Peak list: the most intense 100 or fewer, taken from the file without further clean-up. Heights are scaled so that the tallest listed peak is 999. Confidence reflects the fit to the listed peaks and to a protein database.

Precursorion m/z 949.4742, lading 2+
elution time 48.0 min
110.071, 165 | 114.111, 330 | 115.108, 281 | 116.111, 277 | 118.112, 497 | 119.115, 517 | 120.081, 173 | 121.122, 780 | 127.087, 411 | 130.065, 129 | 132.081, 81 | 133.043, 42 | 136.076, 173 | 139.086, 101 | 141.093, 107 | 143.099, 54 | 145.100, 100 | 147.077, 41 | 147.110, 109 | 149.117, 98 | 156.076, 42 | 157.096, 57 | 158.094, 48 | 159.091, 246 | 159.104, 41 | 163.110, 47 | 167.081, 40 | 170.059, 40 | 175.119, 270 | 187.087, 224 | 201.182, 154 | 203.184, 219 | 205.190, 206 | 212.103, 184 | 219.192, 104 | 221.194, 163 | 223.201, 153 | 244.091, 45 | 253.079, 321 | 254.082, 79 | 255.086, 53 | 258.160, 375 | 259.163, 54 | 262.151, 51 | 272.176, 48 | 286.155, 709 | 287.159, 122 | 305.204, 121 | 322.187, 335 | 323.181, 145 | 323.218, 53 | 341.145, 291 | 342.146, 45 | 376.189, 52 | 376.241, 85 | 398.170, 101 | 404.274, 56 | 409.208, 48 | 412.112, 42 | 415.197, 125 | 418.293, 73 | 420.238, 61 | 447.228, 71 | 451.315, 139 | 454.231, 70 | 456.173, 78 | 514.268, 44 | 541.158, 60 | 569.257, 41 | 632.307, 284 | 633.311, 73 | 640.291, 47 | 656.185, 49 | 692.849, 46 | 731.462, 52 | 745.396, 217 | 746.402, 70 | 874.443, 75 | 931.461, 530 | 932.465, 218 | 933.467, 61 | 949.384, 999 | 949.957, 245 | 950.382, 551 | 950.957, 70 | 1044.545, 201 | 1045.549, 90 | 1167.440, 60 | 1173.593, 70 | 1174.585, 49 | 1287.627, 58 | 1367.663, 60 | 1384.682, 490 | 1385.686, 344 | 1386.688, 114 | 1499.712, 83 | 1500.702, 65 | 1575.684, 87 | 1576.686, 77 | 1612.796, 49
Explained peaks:
175.119 y1
262.151 y2
376.189 y3
447.228 y4
632.307 y6
745.396 y7
874.443 y8
931.461 y9
1044.545 y10
1173.593 y11
1287.627 y12
1384.682 y13
692.849 y13++
1499.712 y14
1612.796 y15
286.155 b2
514.268 b4
158.094 y1-NH3
1367.663 y13-NH3
258.160 a2
341.145 internal PNE
415.197 internal WLD
454.231 internal PNEI
456.173 internal DPNE
640.291 internal PNEIGE
159.091 immonium W
114.111 reporter ion
115.108 reporter ion
116.111 reporter ion
118.112 reporter ion
119.115 reporter ion
121.122 reporter ion
259.163 a2 M+1
287.159 b2 M+1
342.146 internal PNE M+1
633.311 y6 M+1
746.402 y7 M+1
932.465 y9 M+1
933.467 y9 M+2
1045.549 y10 M+1
1385.686 y13 M+1
1386.688 y13 M+2
Best hit: VWLDPNEIGEIGQANSR
Confidence: very high, 99%
Not ruled out: none close
Chemical formula: C82H128N24O28; Calculated monoisotopic mass: 1896.9330 Da; Bonds covered: 14 of 16

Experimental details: Organism of origin: Penaeus vannamei. Sample details: material: hepatopancreas; treatment: white spot syndrome virus infection; time: 12 h post infection. Digested with trypsin. Acquisition was done on Q Exactive HF.